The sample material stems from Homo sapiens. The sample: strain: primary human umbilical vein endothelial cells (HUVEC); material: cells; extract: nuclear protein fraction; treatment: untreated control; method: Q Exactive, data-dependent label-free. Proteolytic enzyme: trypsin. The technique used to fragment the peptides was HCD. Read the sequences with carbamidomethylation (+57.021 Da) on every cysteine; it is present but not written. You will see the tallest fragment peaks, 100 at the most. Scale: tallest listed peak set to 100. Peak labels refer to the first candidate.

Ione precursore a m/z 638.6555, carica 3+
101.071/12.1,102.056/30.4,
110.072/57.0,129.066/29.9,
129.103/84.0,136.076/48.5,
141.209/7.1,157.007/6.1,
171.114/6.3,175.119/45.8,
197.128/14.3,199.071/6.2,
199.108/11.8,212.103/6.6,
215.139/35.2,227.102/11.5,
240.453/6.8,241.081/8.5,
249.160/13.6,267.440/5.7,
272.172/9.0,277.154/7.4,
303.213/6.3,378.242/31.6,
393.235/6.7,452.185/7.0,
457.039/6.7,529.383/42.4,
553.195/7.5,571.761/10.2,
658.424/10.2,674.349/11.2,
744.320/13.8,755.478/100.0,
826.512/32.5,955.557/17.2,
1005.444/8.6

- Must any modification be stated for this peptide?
  Modifications to report: none.

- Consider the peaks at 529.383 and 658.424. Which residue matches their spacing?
  gap=129.041; residue=glutamate (E); residue mass=129.043

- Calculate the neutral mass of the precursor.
  Taking the proton mass 1.00728 off the m/z and then multiplying by 3 gives 1912.945 Da.

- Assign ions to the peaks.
  755.48 y6; 175.12 y1; 529.38 y4; 826.51 y7; 378.24 y6(2+); 102.06 imm. E; 955.56 y8; 744.32 b6; 101.07 imm. Q; 658.42 y5; 303.21 y2

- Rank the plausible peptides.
  KNQDEESQEAPELLKR [0.99]

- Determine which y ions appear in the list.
  y1, y2, y4, y5, y6, y7 and y8.